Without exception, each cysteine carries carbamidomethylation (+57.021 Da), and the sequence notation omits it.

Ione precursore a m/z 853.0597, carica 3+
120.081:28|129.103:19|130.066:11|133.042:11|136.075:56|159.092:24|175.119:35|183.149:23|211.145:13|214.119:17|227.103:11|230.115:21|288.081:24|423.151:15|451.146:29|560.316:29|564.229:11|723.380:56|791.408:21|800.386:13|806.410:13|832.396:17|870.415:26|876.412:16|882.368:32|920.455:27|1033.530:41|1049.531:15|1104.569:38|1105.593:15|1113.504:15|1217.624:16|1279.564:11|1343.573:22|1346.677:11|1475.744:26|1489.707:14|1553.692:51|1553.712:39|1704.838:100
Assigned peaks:
mz,ion
175.119,y1 +R
560.316,y5
723.380,y6 +Y
870.415,y7 +M[Oxidation]
1343.573,y11
1553.712,y13 +PI
288.081,b3 +DGD
451.146,b4 +Y
564.229,b5 +I
876.412,b8 +VNV
1489.707,y13-CH4SO
423.151,a4
136.075,imm(Y)
159.092,imm(W)
Possible identities:
#1 DGDYIVNVQPIDDGWM[Oxidation]YGTVQR: 99%
Mods: oxidation on M16
Chemical formula: C112H165N29O38S
Calculated mass: 2556.1591 Da
Error: -0.7 ppm
Share of listed intensity explained: 39%
Backbone bonds with an ion: 10 of 21
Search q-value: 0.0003
Species: Homo sapiens
Observed mass: 2556.157 Da
Order not fixed by the main ion series: D1-D3, V6-V8, P10-I11, D12-W15, G18-Q21

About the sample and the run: In terms of species, the sample is from Homo sapiens. Sample details: material: laser-microdissected glomeruli (FFPE kidney biopsy). Protein digestion was performed with trypsin.